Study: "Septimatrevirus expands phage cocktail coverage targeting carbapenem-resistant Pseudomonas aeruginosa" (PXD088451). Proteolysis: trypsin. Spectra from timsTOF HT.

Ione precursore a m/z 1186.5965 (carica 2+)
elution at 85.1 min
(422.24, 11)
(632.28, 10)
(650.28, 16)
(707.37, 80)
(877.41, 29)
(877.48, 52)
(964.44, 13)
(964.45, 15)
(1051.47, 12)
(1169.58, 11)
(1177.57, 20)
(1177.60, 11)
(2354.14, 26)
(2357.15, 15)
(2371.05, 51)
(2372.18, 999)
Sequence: GTQDTFNLSSPAYIGLPTSGAFK
How sure: 0.90
Runners-up: -
Modifications: none; Bonds covered: 7 of 22; Protein match: Baseplate J family protein (A0AB39AI81); Residues: 442-464; Peptide ends: one end was not made by the enzyme
Fragment ions:
* 422.24 = y(4)
* 707.37 = y(7)
* 877.48 = y(9)
* 650.28 = b(6)
* 877.41 = b(8)
* 964.44 = b(9)
* 1051.47 = b(10)
* 632.28 = b(6)-H2O
* 1177.60 = parent-H2O++
* 2372.18 = parent